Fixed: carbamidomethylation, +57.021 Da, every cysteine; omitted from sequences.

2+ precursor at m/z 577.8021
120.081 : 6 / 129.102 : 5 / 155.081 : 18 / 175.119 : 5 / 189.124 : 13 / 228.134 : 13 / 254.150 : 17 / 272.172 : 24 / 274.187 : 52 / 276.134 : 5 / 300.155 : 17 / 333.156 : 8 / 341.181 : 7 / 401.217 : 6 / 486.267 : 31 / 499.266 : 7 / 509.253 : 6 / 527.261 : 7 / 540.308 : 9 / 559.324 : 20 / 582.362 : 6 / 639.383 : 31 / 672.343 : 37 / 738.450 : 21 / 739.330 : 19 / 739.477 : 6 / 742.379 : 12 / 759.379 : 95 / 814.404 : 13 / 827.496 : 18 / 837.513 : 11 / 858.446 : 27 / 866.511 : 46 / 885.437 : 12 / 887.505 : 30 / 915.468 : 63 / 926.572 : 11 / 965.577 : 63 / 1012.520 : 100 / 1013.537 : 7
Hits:
#1 AAPGVSWPDVR, 99%
Modified residues: none | Monoisotopic mass: 1153.5880 Da | Error: +1.4 ppm | Backbone bonds with an ion: 8 of 10 | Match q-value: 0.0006 | Protein: Glutamine ABC transporter ATP-binding protein (APY09_03270, A0A0V8RZ97)
Fragment matches: 1012.520 -> y9, 759.379 -> y6, 915.468 -> y8, 274.187 -> y2, 672.343 -> y5, 486.267 -> y4, 858.446 -> y7, 155.081 -> internal PG, 254.150 -> internal PGV, 527.261 -> internal PGVSW, 341.181 -> internal PGVS, 175.119 -> y1

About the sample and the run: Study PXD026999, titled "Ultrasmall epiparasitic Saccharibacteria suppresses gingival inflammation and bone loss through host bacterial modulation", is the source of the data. Material from Schaalia odontolytica was analysed. Recorded for this sample: material: cell wall; medium: brain heart infusion (BHI) broth; time: 24 h growth; extract: mutanolysin-released cell wall proteins. The protein sample was treated with trypsin for digestion. The mass spectrometer used for acquisition was Orbitrap Fusion.